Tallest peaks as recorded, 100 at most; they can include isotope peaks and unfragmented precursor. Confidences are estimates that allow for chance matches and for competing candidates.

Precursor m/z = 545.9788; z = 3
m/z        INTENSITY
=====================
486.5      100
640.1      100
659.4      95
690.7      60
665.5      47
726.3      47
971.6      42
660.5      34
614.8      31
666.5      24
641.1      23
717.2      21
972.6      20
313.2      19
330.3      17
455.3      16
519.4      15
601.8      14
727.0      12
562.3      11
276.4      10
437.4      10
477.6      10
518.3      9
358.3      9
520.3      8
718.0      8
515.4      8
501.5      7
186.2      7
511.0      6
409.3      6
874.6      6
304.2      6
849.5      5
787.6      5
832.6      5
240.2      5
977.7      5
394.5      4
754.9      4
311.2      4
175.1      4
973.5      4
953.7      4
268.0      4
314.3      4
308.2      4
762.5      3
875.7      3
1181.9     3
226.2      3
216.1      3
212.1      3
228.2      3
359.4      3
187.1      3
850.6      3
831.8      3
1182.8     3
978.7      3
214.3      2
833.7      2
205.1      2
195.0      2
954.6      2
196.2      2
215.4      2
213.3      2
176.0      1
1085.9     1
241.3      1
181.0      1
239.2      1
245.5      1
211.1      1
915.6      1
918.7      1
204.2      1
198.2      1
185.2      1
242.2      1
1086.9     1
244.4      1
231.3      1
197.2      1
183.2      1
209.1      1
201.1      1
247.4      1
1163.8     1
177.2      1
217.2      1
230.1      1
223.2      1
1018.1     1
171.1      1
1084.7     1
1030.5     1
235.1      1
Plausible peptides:
#1 VSSFPSIRPIYLTR: 85%
PTMs: none
Calculated monoisotopic mass: 1634.9144 Da
Precursor error: +0.1 ppm
Share of listed intensity explained: 30%
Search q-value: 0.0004
From protein: Coagulation factor VIII (F8, P00451)
Residues: 1412-1425
Species: Homo sapiens
Peaks accounted for: 486.5 = b9++, 665.5 = y5, 971.6 = b9, 666.5 = y5 M+1, 972.6 = b9 M+1, 455.3 = y11+++, 276.4 = y2, 477.6 = b9-H2O++, 518.3 = b5, 874.6 = b8, 175.1 = y1, 953.7 = b9-H2O, 762.5 = y6, 875.7 = b8 M+1, 954.6 = b9-H2O M+1

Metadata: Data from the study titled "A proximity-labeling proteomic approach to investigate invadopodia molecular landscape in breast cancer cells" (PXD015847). The specimen is from Homo sapiens. Experimental condition: strain: MDA-MB-231; material: cells; extract: avidin pulldown of biotinylated proteins. The proteins had been digested by trypsin. The instrument was LTQ Orbitrap Velos. MS2 resolution: low (0.5 m/z tolerance).